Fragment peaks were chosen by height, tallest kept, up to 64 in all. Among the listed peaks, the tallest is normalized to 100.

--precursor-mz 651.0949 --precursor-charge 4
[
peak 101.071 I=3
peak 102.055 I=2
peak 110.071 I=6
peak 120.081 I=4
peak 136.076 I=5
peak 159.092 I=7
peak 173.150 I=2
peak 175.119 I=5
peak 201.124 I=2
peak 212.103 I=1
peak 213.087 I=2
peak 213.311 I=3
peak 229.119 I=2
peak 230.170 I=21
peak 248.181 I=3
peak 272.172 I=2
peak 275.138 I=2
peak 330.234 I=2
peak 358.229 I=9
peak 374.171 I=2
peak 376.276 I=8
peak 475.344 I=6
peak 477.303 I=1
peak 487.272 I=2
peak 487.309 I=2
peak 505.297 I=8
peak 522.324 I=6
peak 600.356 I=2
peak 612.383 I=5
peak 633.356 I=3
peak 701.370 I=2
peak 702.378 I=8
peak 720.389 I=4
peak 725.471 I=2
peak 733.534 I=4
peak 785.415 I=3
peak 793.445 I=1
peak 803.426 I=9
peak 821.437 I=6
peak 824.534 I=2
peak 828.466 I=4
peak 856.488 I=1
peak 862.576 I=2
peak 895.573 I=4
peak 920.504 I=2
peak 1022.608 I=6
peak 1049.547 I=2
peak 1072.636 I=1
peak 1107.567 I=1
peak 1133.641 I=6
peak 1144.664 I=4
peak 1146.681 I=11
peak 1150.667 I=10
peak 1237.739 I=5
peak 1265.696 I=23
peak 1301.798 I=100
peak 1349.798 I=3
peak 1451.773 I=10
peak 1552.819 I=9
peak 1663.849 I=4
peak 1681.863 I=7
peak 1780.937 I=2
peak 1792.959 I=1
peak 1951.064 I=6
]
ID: [TMT6plex]-QFQSTVETWDQC[Carbamidomethyl]EK[TMT6plex]K[TMT6plex]
Probability correct: 0.99
PTMs: a TMT 6/10/11-plex tag on the N-terminus, carbamidomethylation on C12, a TMT 6/10/11-plex tag on K14 and a TMT 6/10/11-plex tag on K15; Precursor mass error: -0.3 ppm; Matched intensity: 49%; Bond coverage: 14 of 14; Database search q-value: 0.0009; Observed mass: 2600.350 Da
Annotation: 376.276 (y1), 733.534 (y2), 862.576 (y3), 1022.608 (y4), 1150.667 (y5), 1265.696 (y6), 1451.773 (y7), 1552.819 (y8), 1681.863 (y9), 1780.937 (y10), 358.229 (b1), 505.297 (b2), 633.356 (b3), 720.389 (b4), 821.437 (b5), 920.504 (b6), 1049.547 (b7), 1133.641 (y5-NH3), 1663.849 (y9-H2O), 702.378 (b4-H2O), 803.426 (b5-H2O), 330.234 (a1), 477.303 (a2), 793.445 (a5), 201.124 (int. TV), 229.119 (int. VE), 487.309 (int. EK[TMT6plex]), 101.071 (immonium Q), 102.055 (immonium E), 120.081 (immonium F), 159.092 (immonium W), 230.170 (tag ion)

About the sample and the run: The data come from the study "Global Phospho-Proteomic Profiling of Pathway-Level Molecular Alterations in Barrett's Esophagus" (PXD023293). The sample was obtained from Homo sapiens. Experimental condition: material: esophageal biopsy; multiplexed: Barrett's esophagus, paired adjacent normal and non-Barrett's control biopsies. The proteins underwent trypsin digestion. Tandem mass spectra were obtained on Q Exactive HF-X. These are deconvoluted peaks, so an ion of higher charge, the precursor included, can appear at its 1+ m/z.